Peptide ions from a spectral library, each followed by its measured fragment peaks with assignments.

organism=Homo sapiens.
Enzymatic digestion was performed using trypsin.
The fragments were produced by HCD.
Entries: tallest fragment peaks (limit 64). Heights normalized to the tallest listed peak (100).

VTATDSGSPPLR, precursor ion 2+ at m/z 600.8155
109.592	4	?
128.106	12	?
129.102	4	?
145.097	14	TA-CO internal
147.113	4	?
155.081	5	TA-H2O internal
159.075	7	?
166.553	4	?
173.091	23	TA internal
173.128	49	a2+
175.119	13	y1+
183.112	56	b2-H2O+
190.384	4	?
192.135	4	?
201.122	49	b2+
217.080	7	TD internal
230.198	4	?
241.646	3	?
254.149	47	b3-H2O+
268.126	4	?
270.110	5	?
274.139	8	TAT internal
288.078	4	?
303.423	4	?
304.114	5	TDS internal
316.343	5	?
355.195	6	b4-H2O+
373.211	7	?
389.159	7	?
412.951	4	?
456.229	13	y9-H2O++
465.277	4	y4-NH3+
482.306	56	y4+
491.748	12	y10-H2O++
506.734	15	?
542.271	18	y11-H2O++
544.810	4	?
569.340	21	y5+
591.807	14	p-H2O++
592.301	6	p-NH3++
626.359	49	y6+
672.291	5	?
713.391	78	y7+
814.404	7	?
828.417	95	y8+
915.440	5	?
929.464	97	y9+
959.512	5	?
982.495	9	y10-H2O+
1000.500	100	y10+
1029.614	4	?
1083.517	6	?
1101.544	30	y11+
Confidence: 99%